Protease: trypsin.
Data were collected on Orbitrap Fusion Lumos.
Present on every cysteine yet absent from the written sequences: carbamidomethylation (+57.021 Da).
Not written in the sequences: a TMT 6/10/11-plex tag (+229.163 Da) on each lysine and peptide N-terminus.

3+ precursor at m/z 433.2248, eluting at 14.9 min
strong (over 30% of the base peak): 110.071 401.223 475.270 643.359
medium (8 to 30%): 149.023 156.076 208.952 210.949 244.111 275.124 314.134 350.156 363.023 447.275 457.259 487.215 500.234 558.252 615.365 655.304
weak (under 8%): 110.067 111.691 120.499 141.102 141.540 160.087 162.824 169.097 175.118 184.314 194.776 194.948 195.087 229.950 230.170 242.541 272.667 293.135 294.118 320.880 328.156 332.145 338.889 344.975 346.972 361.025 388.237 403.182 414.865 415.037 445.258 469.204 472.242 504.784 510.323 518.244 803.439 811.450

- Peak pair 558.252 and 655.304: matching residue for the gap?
  With a residue mass of 97.053, proline (P) matches the gap of 97.052.

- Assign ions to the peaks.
  y1 at 156.076; y2 at 293.135; y3 at 350.156; y4 at 487.215; y4++ at 244.111; y5 at 558.252; y6 at 655.304; y6++ at 328.156; b2 at 388.237; b3 at 475.270; b5 at 643.359; b7 at 811.450; y2-H2O at 275.124; y3-H2O at 332.145; y4-H2O at 469.204; b3-H2O at 457.259; a3 at 447.275; a5 at 615.365; PA-CO internal at 141.102; PA internal at 169.097; HG internal at 195.087; AHGH internal at 403.182; PAHGH internal at 500.234; imm(H) at 110.071; intact tag at 230.170

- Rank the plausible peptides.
  ASSPAPAHGHH, probability 99%

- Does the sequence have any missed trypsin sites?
  It has none.